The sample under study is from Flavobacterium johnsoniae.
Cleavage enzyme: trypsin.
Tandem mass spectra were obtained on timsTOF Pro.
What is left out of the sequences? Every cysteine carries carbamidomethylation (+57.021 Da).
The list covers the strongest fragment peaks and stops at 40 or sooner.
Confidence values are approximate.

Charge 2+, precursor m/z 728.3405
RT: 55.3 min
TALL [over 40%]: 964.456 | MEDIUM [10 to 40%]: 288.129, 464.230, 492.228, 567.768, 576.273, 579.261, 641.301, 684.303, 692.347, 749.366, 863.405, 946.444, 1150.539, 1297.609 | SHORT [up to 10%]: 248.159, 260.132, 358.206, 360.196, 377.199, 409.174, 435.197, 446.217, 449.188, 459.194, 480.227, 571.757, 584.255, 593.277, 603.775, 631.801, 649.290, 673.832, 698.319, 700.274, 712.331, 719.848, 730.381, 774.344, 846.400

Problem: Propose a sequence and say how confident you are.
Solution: ASFWTNGIDSETK
Conf.: 99%
Runners-up: -

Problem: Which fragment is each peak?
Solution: y2+ 248.16 | b3-H2O+ 288.13 | y3+ 377.20 | y4-H2O+ 446.22 | int. WTNG 459.19 | y4+ 464.23 | b4+ 492.23 | y5+ 579.26 | b5+ 593.28 | y12-NH3++ 684.30 | y6+ 692.35 | y7+ 749.37 | y8-NH3+ 846.40 | y8+ 863.41 | y9-H2O+ 946.44 | y9+ 964.46 | y10+ 1150.54 | y11+ 1297.61